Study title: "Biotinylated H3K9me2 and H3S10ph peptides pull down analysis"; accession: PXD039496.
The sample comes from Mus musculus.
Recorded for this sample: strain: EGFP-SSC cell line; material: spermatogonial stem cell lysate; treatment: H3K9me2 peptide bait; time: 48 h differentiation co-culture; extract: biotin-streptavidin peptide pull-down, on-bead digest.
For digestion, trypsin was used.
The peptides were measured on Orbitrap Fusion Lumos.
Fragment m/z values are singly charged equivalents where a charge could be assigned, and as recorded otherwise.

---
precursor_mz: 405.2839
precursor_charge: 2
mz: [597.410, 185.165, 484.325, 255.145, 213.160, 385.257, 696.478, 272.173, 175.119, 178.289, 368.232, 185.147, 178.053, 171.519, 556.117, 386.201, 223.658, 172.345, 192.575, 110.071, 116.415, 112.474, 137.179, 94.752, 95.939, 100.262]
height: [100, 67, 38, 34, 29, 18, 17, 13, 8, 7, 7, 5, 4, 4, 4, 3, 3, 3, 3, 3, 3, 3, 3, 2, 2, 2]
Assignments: {"175.119": "y1 +R", "272.173": "y2 +P", "385.257": "y3 +L", "484.325": "y4 +V", "597.410": "y5 +L", "696.478": "y6 +V", "213.160": "b2 +IV", "255.145": "y2-NH3", "368.232": "y3-NH3", "185.165": "a2"}
Candidate peptides:
1. IVLVLPR (0.99)
Molecular formula: C39H72N10O8; Calculated monoisotopic mass: 808.5535 Da; Bond coverage: 6 of 6; Measured neutral mass: 808.553 Da